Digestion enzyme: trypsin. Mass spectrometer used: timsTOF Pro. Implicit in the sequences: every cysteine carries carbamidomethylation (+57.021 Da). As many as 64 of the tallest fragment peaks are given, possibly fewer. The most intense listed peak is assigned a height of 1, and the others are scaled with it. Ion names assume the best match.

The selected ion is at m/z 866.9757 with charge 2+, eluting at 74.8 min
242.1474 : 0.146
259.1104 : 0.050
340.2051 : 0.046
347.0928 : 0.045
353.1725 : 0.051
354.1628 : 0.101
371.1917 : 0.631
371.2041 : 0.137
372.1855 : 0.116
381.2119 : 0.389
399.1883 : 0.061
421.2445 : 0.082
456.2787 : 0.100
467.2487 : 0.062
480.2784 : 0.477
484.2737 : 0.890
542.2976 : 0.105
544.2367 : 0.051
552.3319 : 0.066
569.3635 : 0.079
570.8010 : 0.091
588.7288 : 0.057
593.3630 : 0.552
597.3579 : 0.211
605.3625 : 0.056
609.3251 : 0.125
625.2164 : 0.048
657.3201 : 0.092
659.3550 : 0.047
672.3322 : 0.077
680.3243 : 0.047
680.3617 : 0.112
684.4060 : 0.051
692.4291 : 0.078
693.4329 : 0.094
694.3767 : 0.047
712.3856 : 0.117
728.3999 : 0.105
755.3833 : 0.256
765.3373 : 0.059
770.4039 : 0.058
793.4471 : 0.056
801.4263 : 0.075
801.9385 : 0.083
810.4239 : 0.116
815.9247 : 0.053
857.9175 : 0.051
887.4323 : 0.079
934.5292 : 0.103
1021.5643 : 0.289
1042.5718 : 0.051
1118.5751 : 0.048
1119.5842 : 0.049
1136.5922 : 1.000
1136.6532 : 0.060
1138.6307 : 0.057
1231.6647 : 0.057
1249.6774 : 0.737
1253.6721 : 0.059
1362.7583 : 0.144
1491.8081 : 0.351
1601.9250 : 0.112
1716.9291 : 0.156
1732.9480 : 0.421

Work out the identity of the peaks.
y3 (381.2119), y4 (480.2784), y5 (593.3630), y6 (692.4291), y8 (934.5292), y9 (1021.5643), y10 (1136.5922), y11 (1249.6774), y12 (1362.7583), y13 (1491.8081), y14²⁺ (810.4239), b2 (242.1474), b3 (371.1917), b4 (484.2737), b5 (597.3579), b6 (712.3856), b11 (1253.6721), y10-H2O (1118.5751), y11-H2O (1231.6647), y14-H2O²⁺ (801.4263), b3-NH3 (354.1628), b4-NH3 (467.2487), b6-H2O (694.3767), a4 (456.2787), a5 (569.3635), precursor (1732.9480), y10-H2O iso1 (1119.5842)

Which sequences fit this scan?
IQELIDSNQVLVFSK
Posterior probability: 0.99

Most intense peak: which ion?
At m/z 1136.5922 the ion is y10, which denotes the last 10 residues (DSNQVLVFSK), charge 1+.